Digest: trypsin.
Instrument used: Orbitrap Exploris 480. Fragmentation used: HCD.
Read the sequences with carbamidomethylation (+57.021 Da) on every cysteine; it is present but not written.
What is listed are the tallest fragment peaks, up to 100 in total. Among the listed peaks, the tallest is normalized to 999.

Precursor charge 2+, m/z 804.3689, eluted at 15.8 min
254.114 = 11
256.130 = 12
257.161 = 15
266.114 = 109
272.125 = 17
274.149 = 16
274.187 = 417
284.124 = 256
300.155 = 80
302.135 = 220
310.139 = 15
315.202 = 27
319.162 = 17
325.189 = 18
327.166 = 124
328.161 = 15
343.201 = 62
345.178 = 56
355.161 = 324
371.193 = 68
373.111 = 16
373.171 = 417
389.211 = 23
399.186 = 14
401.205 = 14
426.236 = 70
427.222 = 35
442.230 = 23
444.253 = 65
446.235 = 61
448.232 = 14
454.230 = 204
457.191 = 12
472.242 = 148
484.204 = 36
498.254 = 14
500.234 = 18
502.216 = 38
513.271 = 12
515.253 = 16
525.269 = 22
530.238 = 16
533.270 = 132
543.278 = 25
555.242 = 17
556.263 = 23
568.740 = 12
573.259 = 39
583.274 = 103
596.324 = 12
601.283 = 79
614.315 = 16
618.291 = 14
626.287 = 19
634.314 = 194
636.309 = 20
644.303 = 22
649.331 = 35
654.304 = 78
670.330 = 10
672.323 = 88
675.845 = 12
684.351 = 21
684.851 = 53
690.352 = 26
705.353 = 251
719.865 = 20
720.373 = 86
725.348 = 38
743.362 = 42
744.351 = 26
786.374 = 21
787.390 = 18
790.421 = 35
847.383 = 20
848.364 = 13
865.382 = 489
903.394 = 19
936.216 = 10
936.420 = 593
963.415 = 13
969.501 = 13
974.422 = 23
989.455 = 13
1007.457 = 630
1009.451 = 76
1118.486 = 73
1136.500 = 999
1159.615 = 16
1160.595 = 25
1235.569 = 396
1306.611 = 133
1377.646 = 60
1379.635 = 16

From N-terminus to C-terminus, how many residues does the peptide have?
16 residues in total.

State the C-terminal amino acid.
That is arginine (R).

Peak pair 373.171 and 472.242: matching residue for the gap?
A difference of 99.071 is observed; it matches valine (V), residue mass 99.068.

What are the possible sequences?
{"ETAAVEAACATSGDVR": "almost certain"}

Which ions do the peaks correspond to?
1136.500 (y11+) | 1007.457 (y10+) | 936.420 (y9+) | 865.382 (y8+) | 274.187 (y2+) | 373.171 (b4+) | 1235.569 (y12+) | 355.161 (b4-H2O+) | 284.124 (b3-H2O+) | 705.353 (y7+) | 302.135 (b3+) | 454.230 (b5-H2O+) | 634.314 (y6+) | 472.242 (b5+) | 1306.611 (y13+) | 533.270 (y5+) | 583.274 (b6-H2O+) | 672.323 (b7+) | 300.155 (internal AVE) | 601.283 (b6+) | 654.304 (b7-H2O+) | 1118.486 (y11-H2O+) | 371.193 (internal AAVE) | 446.235 (y4+) | 1377.646 (y14+) | 345.178 (a4+) | 743.362 (b8+) | 725.348 (b8-H2O+) | 389.211 (y3+) | 974.422 (b10+) | 847.383 (y8-H2O+) | 903.394 (b9+) | 272.125 (internal EAA) | 515.253 (y5-H2O+) | 257.161 (y2-NH3+) | 618.291 (y12++) | 989.455 (y10-H2O+) | 848.364 (y8-NH3+) | 254.114 (internal EAA-H2O)

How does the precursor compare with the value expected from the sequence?
The calculated m/z is 804.3701, so the error is -1.5 ppm.